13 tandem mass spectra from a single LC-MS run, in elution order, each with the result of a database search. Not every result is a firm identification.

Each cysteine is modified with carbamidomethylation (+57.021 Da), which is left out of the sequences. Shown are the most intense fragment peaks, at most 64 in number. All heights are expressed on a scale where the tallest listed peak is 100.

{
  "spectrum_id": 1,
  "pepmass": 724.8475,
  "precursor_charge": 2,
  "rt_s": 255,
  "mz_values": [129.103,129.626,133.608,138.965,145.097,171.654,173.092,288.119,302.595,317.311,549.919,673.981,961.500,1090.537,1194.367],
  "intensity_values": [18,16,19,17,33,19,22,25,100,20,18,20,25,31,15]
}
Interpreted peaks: 961.500 y8; 1090.537 y9; 173.092 b2; 288.119 b3; 129.103 y1-H2O; 145.097 a2
Proposed peptide: TADAESENENLKK [90%]

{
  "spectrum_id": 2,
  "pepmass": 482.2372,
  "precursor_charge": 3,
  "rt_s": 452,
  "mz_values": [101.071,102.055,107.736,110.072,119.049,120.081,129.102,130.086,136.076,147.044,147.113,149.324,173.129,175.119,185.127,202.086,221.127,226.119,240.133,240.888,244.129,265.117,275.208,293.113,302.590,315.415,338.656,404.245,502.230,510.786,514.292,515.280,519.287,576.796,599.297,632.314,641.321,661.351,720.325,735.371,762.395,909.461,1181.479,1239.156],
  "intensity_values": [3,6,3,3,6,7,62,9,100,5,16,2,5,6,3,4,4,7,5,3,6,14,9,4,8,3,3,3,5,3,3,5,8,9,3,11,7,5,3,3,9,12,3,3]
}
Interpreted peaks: 147.113 y1; 275.208 y2; 404.245 y3; 661.351 y5; 762.395 y6; 909.461 y7; 519.287 y8 2+; 576.796 y9 2+; 641.321 y10 2+; 293.113 b2; 129.102 y1-H2O; 130.086 y1-NH3; 514.292 y4-H2O; 515.280 y4-NH3; 632.314 y10-H2O 2+; 265.117 a2; 244.129 int. DK; 101.071 immonium Q; 102.055 immonium E; 120.081 immonium F; 136.076 immonium Y
Proposed peptide: YEDKFTEQEKK [99%]

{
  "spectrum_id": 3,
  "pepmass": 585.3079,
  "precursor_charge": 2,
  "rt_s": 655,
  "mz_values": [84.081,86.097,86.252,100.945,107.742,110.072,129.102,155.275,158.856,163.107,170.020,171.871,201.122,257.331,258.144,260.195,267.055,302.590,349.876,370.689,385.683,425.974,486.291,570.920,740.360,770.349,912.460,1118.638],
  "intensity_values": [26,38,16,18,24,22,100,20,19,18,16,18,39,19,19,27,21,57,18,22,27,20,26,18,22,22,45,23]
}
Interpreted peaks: 260.195 y2; 486.291 y4; 912.460 y8; 258.144 b2; 129.102 y1-H2O; 84.081 immonium K-NH3; 86.097 immonium L/I
Proposed peptide: KEPEAEPEIK [90%]

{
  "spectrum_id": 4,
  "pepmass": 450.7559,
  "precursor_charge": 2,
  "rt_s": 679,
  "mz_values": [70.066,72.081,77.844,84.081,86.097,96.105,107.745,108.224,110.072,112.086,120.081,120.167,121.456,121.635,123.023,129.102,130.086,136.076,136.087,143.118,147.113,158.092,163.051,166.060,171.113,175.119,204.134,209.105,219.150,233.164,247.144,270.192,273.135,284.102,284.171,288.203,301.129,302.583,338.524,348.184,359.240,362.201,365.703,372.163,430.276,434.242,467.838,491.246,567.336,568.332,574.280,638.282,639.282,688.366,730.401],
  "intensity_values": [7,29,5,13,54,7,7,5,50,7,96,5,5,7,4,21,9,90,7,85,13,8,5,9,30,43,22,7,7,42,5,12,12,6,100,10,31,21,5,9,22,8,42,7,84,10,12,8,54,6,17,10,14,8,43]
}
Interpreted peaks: 175.119 y1; 288.203 y2; 359.240 y3; 430.276 y4; 567.336 y5; 284.171 y5 2+; 730.401 y6; 365.703 y6 2+; 171.113 b2; 158.092 y1-NH3; 270.192 y2-H2O; 143.118 a2; 209.105 int. HA; 273.135 int. YH-CO; 301.129 int. YH; 372.163 int. YHA; 72.081 immonium V; 86.097 immonium L/I; 110.072 immonium H; 112.086 immonium R-NH3; 136.076 immonium Y
Proposed peptide: AVYHAALR [99%]

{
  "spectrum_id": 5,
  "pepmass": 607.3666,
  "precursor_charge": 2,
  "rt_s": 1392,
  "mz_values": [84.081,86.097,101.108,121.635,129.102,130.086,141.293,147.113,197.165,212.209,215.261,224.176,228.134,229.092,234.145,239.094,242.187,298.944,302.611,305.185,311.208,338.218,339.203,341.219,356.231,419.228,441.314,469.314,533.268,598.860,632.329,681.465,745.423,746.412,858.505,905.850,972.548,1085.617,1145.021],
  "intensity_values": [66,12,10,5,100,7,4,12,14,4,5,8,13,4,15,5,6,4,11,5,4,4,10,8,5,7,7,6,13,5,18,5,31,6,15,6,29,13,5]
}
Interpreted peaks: 147.113 y1; 234.145 y2; 305.185 y3; 419.228 y4; 533.268 y5; 632.329 y6; 745.423 y7; 858.505 y8; 972.548 y9; 242.187 b2; 356.231 b3; 469.314 b4; 681.465 b6; 129.102 y1-H2O; 130.086 y1-NH3; 224.176 b2-H2O; 338.218 b3-H2O; 339.203 b3-NH3; 101.108 a1; 598.860 prec-NH3 2+; 228.134 int. LN; 229.092 int. NN; 341.219 int. LNI; 84.081 immonium K-NH3; 86.097 immonium L/I
Proposed peptide: KLNILVNNASK [99%]

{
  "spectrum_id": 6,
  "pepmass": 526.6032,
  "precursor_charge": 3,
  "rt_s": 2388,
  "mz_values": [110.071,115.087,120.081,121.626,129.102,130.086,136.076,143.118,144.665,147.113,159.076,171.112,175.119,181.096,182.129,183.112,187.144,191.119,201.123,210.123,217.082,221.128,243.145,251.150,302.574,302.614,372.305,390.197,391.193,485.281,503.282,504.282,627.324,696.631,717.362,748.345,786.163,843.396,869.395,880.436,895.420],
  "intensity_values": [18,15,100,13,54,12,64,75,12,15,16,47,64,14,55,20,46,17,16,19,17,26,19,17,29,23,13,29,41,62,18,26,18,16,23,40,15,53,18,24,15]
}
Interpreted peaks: 175.119 y1; 391.193 y3; 504.282 y4; 748.345 y6; 895.420 y7; 485.281 b4; 243.145 b4 2+; 120.081 immonium F
Proposed peptide: SRLQPTFDEITDR [99%]

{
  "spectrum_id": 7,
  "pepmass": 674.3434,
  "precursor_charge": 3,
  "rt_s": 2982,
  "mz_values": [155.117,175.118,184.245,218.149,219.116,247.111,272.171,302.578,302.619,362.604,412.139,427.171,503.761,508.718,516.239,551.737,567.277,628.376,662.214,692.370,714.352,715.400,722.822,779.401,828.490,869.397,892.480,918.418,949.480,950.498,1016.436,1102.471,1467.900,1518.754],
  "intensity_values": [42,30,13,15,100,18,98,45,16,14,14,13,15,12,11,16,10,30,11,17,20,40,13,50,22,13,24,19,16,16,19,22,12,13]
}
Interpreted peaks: 175.118 y1; 692.370 y6; 779.401 y7; 892.480 y8; 869.397 b9; 1016.436 b10; 508.718 b10 2+; 628.376 y6-CH4SO; 715.400 y7-CH4SO; 828.490 y8-CH4SO
Proposed peptide: GKDQANPSAM(ox)ILSGSM(ox)LLR [90%]

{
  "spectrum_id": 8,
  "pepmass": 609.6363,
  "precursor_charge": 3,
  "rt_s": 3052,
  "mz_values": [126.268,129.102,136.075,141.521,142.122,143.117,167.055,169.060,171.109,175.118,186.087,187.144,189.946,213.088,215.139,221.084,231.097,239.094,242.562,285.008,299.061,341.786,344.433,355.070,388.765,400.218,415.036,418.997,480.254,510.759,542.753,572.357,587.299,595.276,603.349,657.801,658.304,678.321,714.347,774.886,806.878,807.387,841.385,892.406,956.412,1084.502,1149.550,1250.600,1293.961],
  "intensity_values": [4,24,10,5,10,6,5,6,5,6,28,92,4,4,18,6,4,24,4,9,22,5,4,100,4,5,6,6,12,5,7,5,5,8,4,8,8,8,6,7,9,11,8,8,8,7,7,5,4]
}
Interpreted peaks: 175.118 y1; 480.254 y4; 595.276 y5; 841.385 y7; 956.412 y8; 1084.502 y9; 542.753 y9 2+; 657.801 y11 2+; 714.347 y12 2+; 806.878 y14 2+; 215.139 b2; 400.218 b4; 678.321 y6-CH4SO; 892.406 y8-CH4SO; 510.759 y9-CH4SO 2+; 1149.550 y10-CH4SO; 1250.600 y11-CH4SO; 774.886 y14-CH4SO 2+; 187.144 a2; 658.304 y11 2+ isotope; 807.387 y14 2+ isotope
Proposed peptide: TIGQITEKDVM(ox)DFASR [99%]

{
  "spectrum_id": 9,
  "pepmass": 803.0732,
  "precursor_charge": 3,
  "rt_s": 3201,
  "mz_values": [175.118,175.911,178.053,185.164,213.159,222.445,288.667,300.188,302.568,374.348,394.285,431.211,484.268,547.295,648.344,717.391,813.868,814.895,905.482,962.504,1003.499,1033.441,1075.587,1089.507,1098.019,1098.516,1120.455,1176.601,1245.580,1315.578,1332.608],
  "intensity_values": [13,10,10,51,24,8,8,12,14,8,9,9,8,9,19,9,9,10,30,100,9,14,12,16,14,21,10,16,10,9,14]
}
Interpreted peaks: 175.118 y1; 547.295 y4; 648.344 y5; 905.482 y8; 962.504 y9; 1075.587 y10; 1098.019 y19 2+; 213.159 b2; 1245.580 b10; 1332.608 b11; 1089.507 y19-NH3 2+; 1315.578 b11-NH3; 185.164 a2; 1098.516 y19 2+ isotope
Proposed peptide: VIEQFRDNQDSIGGTVTCVIR [90%]

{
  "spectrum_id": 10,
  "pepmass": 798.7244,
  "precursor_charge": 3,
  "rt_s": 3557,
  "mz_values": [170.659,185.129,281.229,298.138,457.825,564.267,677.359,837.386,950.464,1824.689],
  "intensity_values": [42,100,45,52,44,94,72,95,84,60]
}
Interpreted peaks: 564.267 y6; 677.359 y7; 837.386 y8; 950.464 y9; 185.129 b2
Proposed peptide: ALEESGDDRLSATVICLSTGSGR [60%]

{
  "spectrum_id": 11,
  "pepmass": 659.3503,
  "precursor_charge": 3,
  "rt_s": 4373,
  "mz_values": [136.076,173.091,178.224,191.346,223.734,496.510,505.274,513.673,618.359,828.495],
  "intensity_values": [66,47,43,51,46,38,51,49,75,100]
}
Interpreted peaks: 505.274 y5; 618.359 y6; 828.495 y8; 173.091 b2
Proposed peptide: TATFAWSPGAASPLIATGTR [60%]

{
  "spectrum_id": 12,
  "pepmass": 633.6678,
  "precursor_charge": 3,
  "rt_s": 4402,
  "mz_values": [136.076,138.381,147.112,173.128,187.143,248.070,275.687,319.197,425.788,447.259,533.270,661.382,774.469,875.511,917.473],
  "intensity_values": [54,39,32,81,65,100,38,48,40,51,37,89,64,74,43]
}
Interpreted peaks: 147.112 y1; 319.197 y3; 447.259 y4; 661.382 y6; 774.469 y7; 875.511 y8; 248.070 b2
Proposed peptide: SCISLFGSTATITIQATK [90%]

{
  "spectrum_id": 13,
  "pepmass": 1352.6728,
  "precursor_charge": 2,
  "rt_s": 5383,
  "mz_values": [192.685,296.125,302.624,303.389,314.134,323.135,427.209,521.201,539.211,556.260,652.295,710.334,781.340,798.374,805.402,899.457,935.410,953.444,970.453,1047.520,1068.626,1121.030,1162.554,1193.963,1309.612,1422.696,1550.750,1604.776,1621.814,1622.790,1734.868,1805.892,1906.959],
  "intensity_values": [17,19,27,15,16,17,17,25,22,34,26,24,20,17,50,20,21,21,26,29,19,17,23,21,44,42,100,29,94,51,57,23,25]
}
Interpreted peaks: 805.402 y7; 1047.520 y9; 1162.554 y10; 1309.612 y11; 1422.696 y12; 1550.750 y14; 1621.814 y15; 1734.868 y16; 1805.892 y17; 1906.959 y18; 798.374 b7; 970.453 b9; 1604.776 y15-NH3; 323.135 b3-NH3; 539.211 b5-NH3; 652.295 b6-NH3; 781.340 b7-NH3; 314.134 int. PSE; 556.260 int. PSELE
Proposed peptide: QNPSELETAIAGALFDLESNTQDLK [90%]

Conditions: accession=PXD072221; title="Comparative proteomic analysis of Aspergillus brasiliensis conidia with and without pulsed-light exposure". The sample was obtained from Aspergillus brasiliensis CBS 101740. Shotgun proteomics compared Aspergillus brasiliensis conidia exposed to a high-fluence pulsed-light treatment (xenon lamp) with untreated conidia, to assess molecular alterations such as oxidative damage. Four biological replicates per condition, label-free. Experimental condition: strain: CBS 101740; material: conidia; treatment: untreated control; dose: 0 J/cm2. Digested with trypsin. The instrument in this experiment was Q Exactive HF.